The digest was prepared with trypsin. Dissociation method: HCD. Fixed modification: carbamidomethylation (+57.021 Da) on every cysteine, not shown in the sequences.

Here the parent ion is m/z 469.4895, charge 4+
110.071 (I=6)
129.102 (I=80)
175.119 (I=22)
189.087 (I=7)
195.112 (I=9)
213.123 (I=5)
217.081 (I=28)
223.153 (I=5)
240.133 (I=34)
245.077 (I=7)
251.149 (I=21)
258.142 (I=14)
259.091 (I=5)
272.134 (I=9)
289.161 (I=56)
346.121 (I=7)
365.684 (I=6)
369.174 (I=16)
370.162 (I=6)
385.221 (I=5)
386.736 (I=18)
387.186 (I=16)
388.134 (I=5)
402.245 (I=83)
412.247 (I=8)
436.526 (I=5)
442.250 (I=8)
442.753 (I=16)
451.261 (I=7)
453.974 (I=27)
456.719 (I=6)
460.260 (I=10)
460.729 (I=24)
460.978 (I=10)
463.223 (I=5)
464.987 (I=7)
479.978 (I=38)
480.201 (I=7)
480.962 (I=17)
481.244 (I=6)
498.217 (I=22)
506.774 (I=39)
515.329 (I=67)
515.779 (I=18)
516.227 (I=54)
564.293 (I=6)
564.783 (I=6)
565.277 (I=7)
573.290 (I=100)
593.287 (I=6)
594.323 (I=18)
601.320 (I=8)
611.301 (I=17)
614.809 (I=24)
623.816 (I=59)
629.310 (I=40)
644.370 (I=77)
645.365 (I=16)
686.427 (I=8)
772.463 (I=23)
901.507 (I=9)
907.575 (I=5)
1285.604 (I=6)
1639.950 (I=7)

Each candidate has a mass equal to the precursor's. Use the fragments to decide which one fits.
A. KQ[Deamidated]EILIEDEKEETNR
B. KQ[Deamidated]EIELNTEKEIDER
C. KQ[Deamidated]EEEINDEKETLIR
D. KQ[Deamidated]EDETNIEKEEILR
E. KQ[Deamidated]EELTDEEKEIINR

KQ[Deamidated]EELTDEEKEIINR, choice E.

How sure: 0.99
Assignments: 175.119 [y1+] | 189.087 [int(TD-CO)] | 217.081 [int(TD)] | 240.133 [b2-H2O+] | 245.077 [int(DE)] | 258.142 [b2+] | 259.091 [int(Q[Deamidated]E)] | 272.134 [y2-NH3+] | 289.161 [y2+] | 346.121 [int(TDE)] | 365.684 [b6++] | 369.174 [b3-H2O+] | 370.162 [b3-NH3+] | 385.221 [y3-NH3+] | 386.736 [y6++] | 387.186 [b3+] | 388.134 [int(Q[Deamidated]EE)] | 402.245 [y3+] | 442.250 [y7-H2O++] | 451.261 [y7++] | 464.987 [p-H2O++++] | 498.217 [b4-H2O+] | 506.774 [y8-H2O++] | 515.329 [y4+] | 515.779 [y8++] | 516.227 [b4+] | 564.293 [y9-H2O++] | 564.783 [y9-NH3++] | 573.290 [y9++] | 601.320 [a5+] | 611.301 [b5-H2O+] | 614.809 [y10-H2O++] | 623.816 [y10++] | 629.310 [b5+] | 644.370 [y5+] | 772.463 [y6+] | 901.507 [y7+]